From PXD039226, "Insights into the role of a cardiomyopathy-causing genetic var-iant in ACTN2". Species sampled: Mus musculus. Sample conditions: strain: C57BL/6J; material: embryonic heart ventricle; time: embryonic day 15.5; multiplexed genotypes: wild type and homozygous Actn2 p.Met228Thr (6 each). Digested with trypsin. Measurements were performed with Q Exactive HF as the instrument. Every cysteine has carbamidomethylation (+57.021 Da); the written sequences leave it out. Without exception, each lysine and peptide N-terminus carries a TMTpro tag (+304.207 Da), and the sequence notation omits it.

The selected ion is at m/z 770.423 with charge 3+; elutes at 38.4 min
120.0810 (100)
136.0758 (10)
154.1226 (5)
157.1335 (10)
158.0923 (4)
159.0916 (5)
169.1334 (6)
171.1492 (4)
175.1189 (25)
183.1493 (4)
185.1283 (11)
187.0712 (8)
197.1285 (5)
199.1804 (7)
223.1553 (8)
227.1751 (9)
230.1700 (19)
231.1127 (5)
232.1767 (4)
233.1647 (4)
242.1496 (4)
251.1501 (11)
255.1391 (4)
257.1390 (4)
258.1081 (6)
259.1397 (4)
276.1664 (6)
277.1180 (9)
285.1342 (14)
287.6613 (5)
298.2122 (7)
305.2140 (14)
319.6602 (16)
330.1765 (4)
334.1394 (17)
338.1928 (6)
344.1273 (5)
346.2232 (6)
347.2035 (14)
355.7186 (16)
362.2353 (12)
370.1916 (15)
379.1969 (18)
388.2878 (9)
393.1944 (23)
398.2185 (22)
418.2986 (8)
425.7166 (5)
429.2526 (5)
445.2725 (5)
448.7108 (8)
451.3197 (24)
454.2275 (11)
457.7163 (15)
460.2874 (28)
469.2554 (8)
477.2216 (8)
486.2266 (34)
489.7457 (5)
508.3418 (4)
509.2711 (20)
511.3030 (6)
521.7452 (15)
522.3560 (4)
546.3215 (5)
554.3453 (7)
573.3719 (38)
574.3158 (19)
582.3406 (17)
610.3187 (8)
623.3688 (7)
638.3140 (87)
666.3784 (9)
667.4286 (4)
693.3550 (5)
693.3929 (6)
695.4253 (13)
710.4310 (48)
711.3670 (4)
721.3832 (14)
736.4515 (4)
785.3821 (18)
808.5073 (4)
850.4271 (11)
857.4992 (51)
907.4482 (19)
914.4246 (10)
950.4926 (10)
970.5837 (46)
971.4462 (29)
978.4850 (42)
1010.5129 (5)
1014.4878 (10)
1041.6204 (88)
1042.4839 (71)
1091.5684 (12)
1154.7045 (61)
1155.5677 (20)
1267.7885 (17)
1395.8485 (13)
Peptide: GM[Oxidation]EFEGAIIALFHLLATR
Est. probability: 0.99
Modified residues: oxidation on M2
Elemental formula: C100[13C]7H170N24[15N]2O28S
Monoisotopic mass: 2308.2574 Da
Share of listed intensity explained: 73%
Bond coverage: 17 of 17
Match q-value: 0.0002
Protein match: Protein transport protein Sec61 subunit alpha isoform 1 (Sec61a1, P61620)
Residues: 206-223
Species: Mus musculus
Observed mass: 2308.247 Da
Order not shown by the fragments: none
Peak assignments:
120.0810: immonium F
1041.6204: y9+
638.3140: b3+
1042.4839: b7+
1154.7045: y10+
857.4992: y7+
710.4310: y6+
970.5837: y8+
978.4850: b7-CH4SO+
573.3719: y5+
971.4462: b6+
460.2874: y4+
175.1189: y1+
398.2185: int(LFH)
1155.5677: b8+
509.2711: b2+
907.4482: b6-CH4SO+
574.3158: b3-CH4SO+
785.3821: b4+
334.1394: int(FEG)
1267.7885: y11+
355.7186: y6++
285.1342: int(FH)
347.2035: y3+
305.2140: tag ion
721.3832: b4-CH4SO+
1395.8485: y13+
362.2353: b1+
1091.5684: b8-CH4SO+
185.1283: int(AI)
251.1501: int(HL)
850.4271: b5-CH4SO+
157.1335: int(AI-CO)
1014.4878: a7+
914.4246: b5+
277.1180: int(EF)
227.1751: int(II)
469.2554: int(ALFH)
187.0712: int(EG)
610.3187: a3+
223.1553: int(HL-CO)
199.1804: int(II-CO)
298.2122: int(AII)
511.3030: int(LFHL)
276.1664: y2+
258.1081: int(EGA)
445.2725: b2-CH4SO+
429.2526: y7++
259.1397: y2-NH3+
242.1496: int(GAI)
158.0923: y1-NH3+
257.1390: int(FH-CO)
330.1765: y3-NH3+